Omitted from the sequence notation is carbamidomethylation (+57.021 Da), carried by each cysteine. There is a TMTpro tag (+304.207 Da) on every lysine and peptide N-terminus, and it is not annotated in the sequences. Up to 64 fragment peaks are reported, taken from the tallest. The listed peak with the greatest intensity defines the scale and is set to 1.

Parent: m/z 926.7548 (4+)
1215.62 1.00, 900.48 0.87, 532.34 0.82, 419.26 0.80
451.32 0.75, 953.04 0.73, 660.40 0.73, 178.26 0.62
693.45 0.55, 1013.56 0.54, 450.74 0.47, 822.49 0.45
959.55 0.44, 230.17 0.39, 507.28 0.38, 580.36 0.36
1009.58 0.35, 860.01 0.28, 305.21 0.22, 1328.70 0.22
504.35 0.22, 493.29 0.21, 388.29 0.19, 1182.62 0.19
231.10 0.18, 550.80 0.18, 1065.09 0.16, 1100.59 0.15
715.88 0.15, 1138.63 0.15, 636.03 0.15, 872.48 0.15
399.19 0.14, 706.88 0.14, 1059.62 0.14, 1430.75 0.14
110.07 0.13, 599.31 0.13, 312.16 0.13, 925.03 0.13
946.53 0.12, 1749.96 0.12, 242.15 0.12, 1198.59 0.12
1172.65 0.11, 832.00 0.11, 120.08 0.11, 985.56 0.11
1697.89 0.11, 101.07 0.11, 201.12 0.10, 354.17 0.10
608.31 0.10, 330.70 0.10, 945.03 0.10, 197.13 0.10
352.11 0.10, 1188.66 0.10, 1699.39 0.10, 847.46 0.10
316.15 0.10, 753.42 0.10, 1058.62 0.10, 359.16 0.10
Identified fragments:
y1 +K	451.32
y2 +E	580.36
y3 +L	693.45
y4 +E	822.49
y5 +H	959.55
y6 +V	1058.62
y7 +N	1172.65
y10++ +GGK	860.01
y12++ +GE	953.04
y13++ +L	1009.58
y16++ +TEQ	1188.66
b1 +N	419.26
b2 +L	532.34
b3 +Q	660.40
b5 +E[Dehydrated]E	900.48
b6 +I	1013.56
b7 +S	1100.59
b8 +D	1215.62
b9 +L	1328.70
y14-NH3++	1065.09
b4-H2O	753.42
b8-NH3	1198.59
a2	504.35
a5	872.48
a6	985.56
IS internal	201.12
TE internal	231.10
LQ internal	242.15
ISD internal	316.15
E[Dehydrated]EI internal	354.17
TEQ internal	359.16
immonium Q	101.07
immonium H	110.07
intact tag	305.21
Top candidate: NLQE[Dehydrated]EISDLTEQLGEGGKNVHELEK (prob. 50%) / NLQEE[Dehydrated]ISDLTEQLGEGGKNVHELEK (prob. 35%)
From protein: Myosin-6 (Myh6, Q02566) | Protein positions: 1506-1530

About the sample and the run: This sample is of Mus musculus origin. Experimental condition: material: heart. Proteolysis: trypsin. Note that the data were acquired on Orbitrap Fusion Lumos with HCD fragmentation.